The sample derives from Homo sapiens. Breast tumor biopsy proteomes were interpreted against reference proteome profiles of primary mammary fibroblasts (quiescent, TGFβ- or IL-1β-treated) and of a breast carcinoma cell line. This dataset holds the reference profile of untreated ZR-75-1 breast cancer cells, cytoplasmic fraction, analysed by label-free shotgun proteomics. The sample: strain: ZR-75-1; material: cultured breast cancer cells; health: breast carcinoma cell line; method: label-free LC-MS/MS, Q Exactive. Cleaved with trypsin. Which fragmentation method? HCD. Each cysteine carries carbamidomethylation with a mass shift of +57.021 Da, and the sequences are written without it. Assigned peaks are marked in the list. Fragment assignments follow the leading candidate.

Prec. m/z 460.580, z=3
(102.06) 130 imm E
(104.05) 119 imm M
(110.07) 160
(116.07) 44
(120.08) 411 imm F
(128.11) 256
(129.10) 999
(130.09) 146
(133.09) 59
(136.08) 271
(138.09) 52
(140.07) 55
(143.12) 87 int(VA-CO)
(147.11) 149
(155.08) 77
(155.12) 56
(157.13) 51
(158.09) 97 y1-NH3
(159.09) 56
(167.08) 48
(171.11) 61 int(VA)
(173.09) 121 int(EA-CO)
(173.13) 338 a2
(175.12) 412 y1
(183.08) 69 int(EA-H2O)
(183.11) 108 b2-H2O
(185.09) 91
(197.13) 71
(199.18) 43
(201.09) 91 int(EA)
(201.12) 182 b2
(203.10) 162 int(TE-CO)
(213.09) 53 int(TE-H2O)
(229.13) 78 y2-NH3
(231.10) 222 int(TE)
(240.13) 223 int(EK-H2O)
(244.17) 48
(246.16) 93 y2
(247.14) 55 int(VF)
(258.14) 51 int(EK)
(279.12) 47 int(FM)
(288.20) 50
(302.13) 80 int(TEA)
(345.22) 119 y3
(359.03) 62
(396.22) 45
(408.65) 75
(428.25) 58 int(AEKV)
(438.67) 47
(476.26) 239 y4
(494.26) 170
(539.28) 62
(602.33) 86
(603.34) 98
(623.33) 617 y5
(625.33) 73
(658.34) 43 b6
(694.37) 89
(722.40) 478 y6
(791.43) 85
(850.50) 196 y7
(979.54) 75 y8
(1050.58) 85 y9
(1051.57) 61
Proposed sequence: VTEAEKVFMVAR
Confidence: 90%
Not ruled out: none found
Monoisotopic mass: 1378.7279 Da | Backbone bonds with an ion: 10 of 11 | Protein: Mitochondrial potassium channel (CCDC51, Q96ER9) | Position in protein: 102-113 | Species: Homo sapiens | Precursor neutral mass: 1378.718 Da | Residues the ladder does not order: V1-T2